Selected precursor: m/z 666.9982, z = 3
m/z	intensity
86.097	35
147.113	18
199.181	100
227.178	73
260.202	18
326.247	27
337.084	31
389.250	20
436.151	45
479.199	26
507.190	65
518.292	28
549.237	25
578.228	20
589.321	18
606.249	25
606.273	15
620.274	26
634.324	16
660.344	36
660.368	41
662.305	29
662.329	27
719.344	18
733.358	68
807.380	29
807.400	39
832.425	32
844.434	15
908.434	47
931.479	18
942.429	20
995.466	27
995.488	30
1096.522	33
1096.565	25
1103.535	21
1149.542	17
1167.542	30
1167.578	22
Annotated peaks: y1 147.113, y2 260.202, y4 518.292, y5 589.321, y6 660.368, y7 807.400, y8 908.434, y9 995.466, y10 1096.522, y11 1167.542, b2 227.178, b3 326.247, b7 662.329, b8 733.358, b9 832.425, y9-CH4SO 931.479, y11-H2O 1149.542, a2 199.181, a7 634.324, AC(triox)GG internal 337.084, immonium L/I 86.097
Leading candidate: IIVAC(triox)GGAVATSTM(ox)AAEEIK
Assignment confidence: 0.85
Alternative assignments: anything else (0.15)
Formula: C82H143N21O32S2; Precursor mass error: +3.9 ppm; Share of listed intensity explained: 59%; Bonds covered: 14 of 19; Source protein: PTS system galactitol-specific EIIB component (gatB, P0A436); Protein positions: 5-24; Protein's organism: Escherichia coli

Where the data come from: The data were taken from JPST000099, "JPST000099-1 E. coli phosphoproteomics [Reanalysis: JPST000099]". The sample was prepared from Escherichia coli. The digesting enzyme was trypsin. Instrument for these spectra: TripleTOF 5600.